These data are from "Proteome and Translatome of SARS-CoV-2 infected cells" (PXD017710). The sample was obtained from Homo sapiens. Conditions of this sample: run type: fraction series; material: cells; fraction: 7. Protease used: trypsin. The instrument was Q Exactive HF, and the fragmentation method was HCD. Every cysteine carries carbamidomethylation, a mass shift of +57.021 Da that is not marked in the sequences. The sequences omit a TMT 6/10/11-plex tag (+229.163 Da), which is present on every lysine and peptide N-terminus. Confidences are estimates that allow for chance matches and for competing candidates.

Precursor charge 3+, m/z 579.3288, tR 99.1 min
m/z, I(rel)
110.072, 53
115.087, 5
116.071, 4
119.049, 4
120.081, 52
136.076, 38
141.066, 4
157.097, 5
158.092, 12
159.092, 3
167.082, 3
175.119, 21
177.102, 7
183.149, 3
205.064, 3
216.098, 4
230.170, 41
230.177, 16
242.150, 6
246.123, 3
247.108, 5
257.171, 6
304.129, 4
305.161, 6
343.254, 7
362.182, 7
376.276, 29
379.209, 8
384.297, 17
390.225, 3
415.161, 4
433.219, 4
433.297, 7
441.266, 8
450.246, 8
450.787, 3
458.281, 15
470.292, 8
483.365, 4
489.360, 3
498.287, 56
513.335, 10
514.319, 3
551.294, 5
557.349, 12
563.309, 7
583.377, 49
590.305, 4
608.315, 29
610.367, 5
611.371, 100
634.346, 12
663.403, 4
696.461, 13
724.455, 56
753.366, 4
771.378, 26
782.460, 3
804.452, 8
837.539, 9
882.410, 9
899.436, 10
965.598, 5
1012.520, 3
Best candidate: PNGLILQYGTAGFR
Confidence in the match: high, 99%
Mods: only the fixed ones; Elemental formula: C77[13C]4H127N20[15N]O21; Calculated monoisotopic mass: 1734.9620 Da; Intensity explained: 68%; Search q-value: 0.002; Protein match: Phosphoacetylglucosamine mutase (PGM3, O95394); Position in protein: 16-29; Species: Homo sapiens; Measured neutral mass: 1734.965 Da; Order taken from the database: P1-N2, G12-F13
Fragment matches: Imm-F = 120.081; Imm-Y = 136.076; y1-NH3 = 158.092; y1 = 175.119; cleaved tag = 230.170; internal-LQ = 242.150; y2-NH3 = 305.161; y3-NH3 = 362.182; y3 = 379.209; y4-NH3 = 433.219; b2 = 441.266; y4 = 450.246; a3 = 470.292; b3 = 498.287; y5 = 551.294; y10^2+ = 563.309; a4 = 583.377; y6-H2O = 590.305; y6 = 608.315; b4 = 611.371; a5 = 696.461; b5 = 724.455; y7-H2O = 753.366; y7 = 771.378; b6 = 837.539; y8-NH3 = 882.410; y8 = 899.436; b7 = 965.598; y9 = 1012.520